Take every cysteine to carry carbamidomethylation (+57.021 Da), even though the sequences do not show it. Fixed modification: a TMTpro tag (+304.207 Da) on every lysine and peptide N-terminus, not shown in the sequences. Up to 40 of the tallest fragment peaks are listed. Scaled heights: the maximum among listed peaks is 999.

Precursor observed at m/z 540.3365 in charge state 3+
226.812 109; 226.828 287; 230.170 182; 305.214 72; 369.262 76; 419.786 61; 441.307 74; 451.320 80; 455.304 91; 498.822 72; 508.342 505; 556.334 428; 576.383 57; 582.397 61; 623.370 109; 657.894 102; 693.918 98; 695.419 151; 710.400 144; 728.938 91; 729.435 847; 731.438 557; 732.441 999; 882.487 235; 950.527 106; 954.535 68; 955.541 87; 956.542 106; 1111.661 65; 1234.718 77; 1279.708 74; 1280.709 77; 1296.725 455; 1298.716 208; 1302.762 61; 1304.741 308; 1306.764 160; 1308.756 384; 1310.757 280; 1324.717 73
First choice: KTASN(deam)GK - 0.99
Modifications: deamidation on N5; Molecular formula: C52[13C]21H126N12[15N]6O21; Precursor mass error: +0.3 ppm; Cleavages seen: 6 of 6
Fragment annotation: 508.342 [y_2]; 556.334 [b_5^2+]; 882.487 [y_6]; 710.400 [y_4]; 623.370 [y_3]; 455.304 [b_3^2+]; 451.320 [y_1]; 369.262 [b_1^2+]; 498.822 [b_4^2+]; 305.214 [whole tag]; 1111.661 [b_5]; 419.786 [b_2^2+]

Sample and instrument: Digestion of the proteins employed trypsin. What were the spectra measured on? Orbitrap Fusion Lumos.